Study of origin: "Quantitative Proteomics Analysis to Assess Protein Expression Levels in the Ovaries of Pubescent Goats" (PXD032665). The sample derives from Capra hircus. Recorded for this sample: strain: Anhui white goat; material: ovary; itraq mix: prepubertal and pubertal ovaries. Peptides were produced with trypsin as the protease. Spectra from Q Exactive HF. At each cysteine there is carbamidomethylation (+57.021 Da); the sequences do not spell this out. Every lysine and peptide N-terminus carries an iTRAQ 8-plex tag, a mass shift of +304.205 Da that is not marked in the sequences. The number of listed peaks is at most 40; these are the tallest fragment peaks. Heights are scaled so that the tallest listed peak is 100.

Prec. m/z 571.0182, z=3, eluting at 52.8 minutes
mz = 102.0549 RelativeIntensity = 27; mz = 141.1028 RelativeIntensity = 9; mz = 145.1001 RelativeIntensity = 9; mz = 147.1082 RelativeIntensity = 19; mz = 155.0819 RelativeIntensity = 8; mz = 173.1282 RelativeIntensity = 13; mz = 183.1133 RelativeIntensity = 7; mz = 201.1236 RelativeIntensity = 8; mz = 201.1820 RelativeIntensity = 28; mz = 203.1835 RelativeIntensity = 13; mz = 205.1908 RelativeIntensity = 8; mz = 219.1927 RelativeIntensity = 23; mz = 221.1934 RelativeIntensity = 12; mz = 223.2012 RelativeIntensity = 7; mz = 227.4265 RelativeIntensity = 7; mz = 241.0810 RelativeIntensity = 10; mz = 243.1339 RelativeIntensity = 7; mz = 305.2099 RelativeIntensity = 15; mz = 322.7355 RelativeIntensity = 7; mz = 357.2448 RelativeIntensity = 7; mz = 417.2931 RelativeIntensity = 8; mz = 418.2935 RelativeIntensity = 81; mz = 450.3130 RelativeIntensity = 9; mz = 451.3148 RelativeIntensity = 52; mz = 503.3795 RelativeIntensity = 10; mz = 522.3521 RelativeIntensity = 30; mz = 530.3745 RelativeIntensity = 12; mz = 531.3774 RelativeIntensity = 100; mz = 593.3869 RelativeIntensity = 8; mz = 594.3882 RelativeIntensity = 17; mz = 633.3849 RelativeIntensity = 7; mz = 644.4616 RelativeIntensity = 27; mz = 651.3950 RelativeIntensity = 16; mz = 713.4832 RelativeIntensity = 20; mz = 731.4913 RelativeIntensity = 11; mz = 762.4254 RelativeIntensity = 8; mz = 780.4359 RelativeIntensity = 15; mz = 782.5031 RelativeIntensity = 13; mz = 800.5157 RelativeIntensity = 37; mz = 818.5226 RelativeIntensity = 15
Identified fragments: imm E (102.0549), internal-LS-28 (173.1282), internal-LS-18 (183.1133), internal-LS (201.1236), internal-LE (243.1339), whole tag (305.2099), b1 (418.2935), y1 (451.3148), a2 (503.3795), y2 (522.3521), b2 (531.3774), y3-18 (633.3849), b3 (644.4616), y3 (651.3950), b4-18 (713.4832), b4 (731.4913), y4-18 (762.4254), y4 (780.4359), b5-18 (800.5157), b5 (818.5226)
Proposed sequence: LLLSSLEEAK, 0.99
Calculated mass: 1710.0389 Da; Intensity explained: 68%; Bond coverage: 9 of 9; Residues whose order the peaks leave open: none